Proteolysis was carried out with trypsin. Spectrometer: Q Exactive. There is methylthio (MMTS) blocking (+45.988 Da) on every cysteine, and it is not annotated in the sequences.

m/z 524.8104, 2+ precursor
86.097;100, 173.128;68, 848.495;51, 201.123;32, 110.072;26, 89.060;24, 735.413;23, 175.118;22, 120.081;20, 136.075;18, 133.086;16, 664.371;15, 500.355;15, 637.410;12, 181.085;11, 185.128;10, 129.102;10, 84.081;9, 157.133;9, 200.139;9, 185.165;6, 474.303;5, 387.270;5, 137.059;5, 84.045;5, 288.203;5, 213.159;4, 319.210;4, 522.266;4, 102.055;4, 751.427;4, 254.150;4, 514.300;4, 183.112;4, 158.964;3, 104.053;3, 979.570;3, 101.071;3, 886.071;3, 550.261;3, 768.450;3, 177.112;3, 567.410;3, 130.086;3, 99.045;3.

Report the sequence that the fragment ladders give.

The precursor at m/z 524.8104 with charge 2+ has a neutral mass of 1047.606 Da.

y-ion ladder, read starting at the C-terminus, from H2O plus a proton (19.018):
y1 175.118: +156.100 = R
y2 288.203: +113.085 = L/I
y3 387.270: +99.067 = V
y4 474.303: +87.033 = S
y5 664.371: +190.068 = W(+3.99)
y6 735.413: +71.042 = A
y7 848.495: +113.082 = L/I
Delta mass, final y ion to intact peptide (MH+): 200.12 = a gap that may be L/I + S, or T + V (this step gives no order)

These steps get as far as [200.12]LAW[+3.9949]SVLR, leaving the gaps open. Each L may be isoleucine.

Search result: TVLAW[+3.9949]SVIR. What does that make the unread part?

TV accounts for the 200.12 gap (calc. 200.116).
Peptide mass: 1047.608 Da (calculated).

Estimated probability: 90%
Identified fragments: 86.097 [imm L/I] | 157.133 [int(LA-28)] | 173.128 [a2] | 175.118 [y1] | 183.112 [b2-18] | 185.128 [int(LA)] | 185.165 [int(VL-28)] | 201.123 [b2] | 213.159 [int(VL)] | 288.203 [y2] | 387.270 [y3] | 474.303 [y4] | 664.371 [y5] | 735.413 [y6] | 848.495 [y7]